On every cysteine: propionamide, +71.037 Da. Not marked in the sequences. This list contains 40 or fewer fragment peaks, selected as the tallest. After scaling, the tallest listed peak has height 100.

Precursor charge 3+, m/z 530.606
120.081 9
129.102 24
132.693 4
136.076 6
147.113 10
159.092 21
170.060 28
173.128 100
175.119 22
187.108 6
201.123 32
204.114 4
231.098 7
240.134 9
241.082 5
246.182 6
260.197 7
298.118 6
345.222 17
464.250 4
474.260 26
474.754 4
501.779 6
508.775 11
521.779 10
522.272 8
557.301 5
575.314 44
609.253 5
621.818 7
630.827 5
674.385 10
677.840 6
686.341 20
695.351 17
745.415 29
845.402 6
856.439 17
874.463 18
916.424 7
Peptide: SLEEEKEAVTEAVR, probability 99%
Calculated mass: 1588.7944 Da
Share of listed intensity explained: 67%
Cleavages seen: 10 of 13
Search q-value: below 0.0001
Protein: Serine--tRNA ligase, mitochondrial (SARS2, Q9N0F3)
Organism: Bos taurus
Observed mass: 1588.796 Da
Order not shown by the fragments: S1-L2, A12-V13
Peaks accounted for:
175.119	y1
345.222	y3
474.260	y4
575.314	y5
674.385	y6
745.415	y7
874.463	y8
501.779	y9++
630.827	y11++
695.351	y12++
201.123	b2
845.402	b7
916.424	b8
557.301	y5-H2O
856.439	y8-H2O
621.818	y11-H2O++
686.341	y12-H2O++
173.128	a2
231.098	internal TE

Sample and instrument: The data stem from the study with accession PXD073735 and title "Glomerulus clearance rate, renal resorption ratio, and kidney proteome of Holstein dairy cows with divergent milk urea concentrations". Species: Bos taurus. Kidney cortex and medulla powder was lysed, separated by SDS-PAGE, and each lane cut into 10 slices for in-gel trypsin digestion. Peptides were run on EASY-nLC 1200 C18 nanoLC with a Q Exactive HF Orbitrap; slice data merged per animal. Conditions of this sample: strain: German Holstein; material: kidney cortex and medulla; medium: total mixed ration, 15% crude protein. The protease used was trypsin. Instrument used: Q Exactive HF.